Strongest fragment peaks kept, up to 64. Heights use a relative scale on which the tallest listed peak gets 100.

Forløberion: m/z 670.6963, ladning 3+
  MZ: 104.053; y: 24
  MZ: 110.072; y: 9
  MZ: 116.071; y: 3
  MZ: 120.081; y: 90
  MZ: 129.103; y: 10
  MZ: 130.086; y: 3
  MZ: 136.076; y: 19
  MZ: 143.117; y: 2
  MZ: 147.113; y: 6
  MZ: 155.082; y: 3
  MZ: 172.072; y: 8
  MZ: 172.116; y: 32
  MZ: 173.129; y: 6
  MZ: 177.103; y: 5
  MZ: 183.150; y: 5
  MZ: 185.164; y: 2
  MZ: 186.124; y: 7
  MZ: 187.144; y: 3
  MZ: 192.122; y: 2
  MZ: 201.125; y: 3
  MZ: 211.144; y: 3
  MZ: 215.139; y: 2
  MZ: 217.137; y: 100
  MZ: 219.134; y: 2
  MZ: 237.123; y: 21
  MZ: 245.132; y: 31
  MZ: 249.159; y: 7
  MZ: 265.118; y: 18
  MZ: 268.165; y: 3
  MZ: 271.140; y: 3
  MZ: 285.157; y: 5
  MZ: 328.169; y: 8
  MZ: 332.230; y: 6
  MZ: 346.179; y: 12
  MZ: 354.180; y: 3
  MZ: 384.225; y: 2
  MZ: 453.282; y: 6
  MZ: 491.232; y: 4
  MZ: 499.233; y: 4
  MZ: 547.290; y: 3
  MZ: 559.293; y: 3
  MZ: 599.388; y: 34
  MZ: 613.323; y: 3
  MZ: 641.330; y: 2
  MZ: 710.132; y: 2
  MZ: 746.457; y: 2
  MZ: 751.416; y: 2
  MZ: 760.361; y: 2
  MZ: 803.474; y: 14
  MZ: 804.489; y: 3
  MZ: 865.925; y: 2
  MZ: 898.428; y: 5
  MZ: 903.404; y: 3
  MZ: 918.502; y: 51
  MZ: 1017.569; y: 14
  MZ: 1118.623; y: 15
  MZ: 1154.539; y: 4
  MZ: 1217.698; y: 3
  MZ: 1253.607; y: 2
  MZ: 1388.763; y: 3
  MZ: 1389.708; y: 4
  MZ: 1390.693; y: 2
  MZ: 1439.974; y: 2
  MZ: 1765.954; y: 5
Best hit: MLTYIGNVTVN[Deamidated]GFPGIGKK
Confidence: 99%
Elemental formula: C92H148N22O26S; Monoisotopic mass: 2009.0656 Da; Matched intensity: 82%; Backbone bonds with an ion: 13 of 18; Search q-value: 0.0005; From protein: Pyruvate carboxylase (pyc, Q9KWU4); Protein positions: 471-489; Protein's organism: Bacillus subtilis; Measured neutral mass: 2009.067 Da; Order taken from the database: M1-L2, G6-N7, P14-I16, G17-K18
Peak assignments: 147.113 [y1], 332.230 [y3], 599.388 [y6], 746.457 [y7], 803.474 [y8], 918.502 [y9], 1017.569 [y10], 1118.623 [y11], 1217.698 [y12], 1388.763 [y14], 751.416 [y15^2+], 1765.954 [y17], 245.132 [b2], 346.179 [b3], 129.103 [y1-18], 130.086 [y1-17], 328.169 [b3-18], 491.232 [b4-18], 217.137 [a2], 155.082 [internal-PG], 172.072 [internal-GN], 173.129 [internal-VT-28], 186.124 [internal-GK], 187.144 [internal-LT-28], 201.125 [internal-VT], 215.139 [internal-LT], 237.123 [internal-TY-28], 265.118 [internal-TY], 268.165 [internal-PGI], 271.140 [internal-GNV], 285.157 [internal-IGN], 384.225 [internal-IGNV], 453.282 [internal-PGIGK], 104.053 [imm M], 120.081 [imm F], 136.076 [imm Y]

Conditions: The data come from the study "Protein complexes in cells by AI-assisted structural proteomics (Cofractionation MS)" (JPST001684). Sample from Bacillus subtilis subsp. subtilis str. 168. Recorded for this sample: strain: 168. Proteolytic enzyme: trypsin. Source instrument: Q Exactive.